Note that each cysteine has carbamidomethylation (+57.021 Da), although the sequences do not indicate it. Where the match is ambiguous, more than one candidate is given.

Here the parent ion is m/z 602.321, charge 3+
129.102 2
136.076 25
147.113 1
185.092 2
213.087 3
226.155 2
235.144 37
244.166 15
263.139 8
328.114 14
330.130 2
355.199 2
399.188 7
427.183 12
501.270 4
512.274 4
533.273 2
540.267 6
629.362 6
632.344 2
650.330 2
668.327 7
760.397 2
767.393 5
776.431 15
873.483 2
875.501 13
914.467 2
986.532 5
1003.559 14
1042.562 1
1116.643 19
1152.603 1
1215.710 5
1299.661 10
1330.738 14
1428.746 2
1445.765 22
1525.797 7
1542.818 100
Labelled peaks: 129.102: y1-H2O, 136.076: immonium Y, 147.113: y1, 185.092: internal-PD-CO, 213.087: internal-PD, 226.155: y2-H2O, 235.144: a2, 244.166: y2, 263.139: b2, 328.114: internal-PDD, 330.130: internal-DDV, 355.199: y3-H2O, 427.183: internal-VPDD, 501.270: y4, 533.273: internal-FKQE, 540.267: internal-PDDVL, 629.362: y5, 668.327: internal-PDDVLQ, 776.431: y6, 875.501: y7, 986.532: y8-NH3, 1003.559: y8, 1116.643: y9, 1215.710: y10, 1330.738: y11, 1428.746: y12-NH3, 1445.765: y12, 1525.797: y13-NH3, 1542.818: y13
Best hit: YVPDDVLQVFKQEPK - confident, 99%
Formula: C84H129N19O25 | Explained intensity: 91% | Cleavages seen: 12 of 14 | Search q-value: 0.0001 | Protein match: Bleomycin hydrolase (LOC113502864, A0A7E5WI75) | Species: Trichoplusia ni | Observed mass: 1803.941 Da

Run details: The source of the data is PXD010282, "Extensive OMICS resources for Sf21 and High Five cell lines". The study covers Spodoptera frugiperda and Trichoplusia ni. Recorded for this sample: strain: High Five; material: cells; extract: tryptic peptides, high pH reversed-phase prefractionated; method: MaxQuant Andromeda peak list, HCD FTMS. Proteolytic enzyme: trypsin. The software merged each recognised isotope cluster into one peak at charge 1.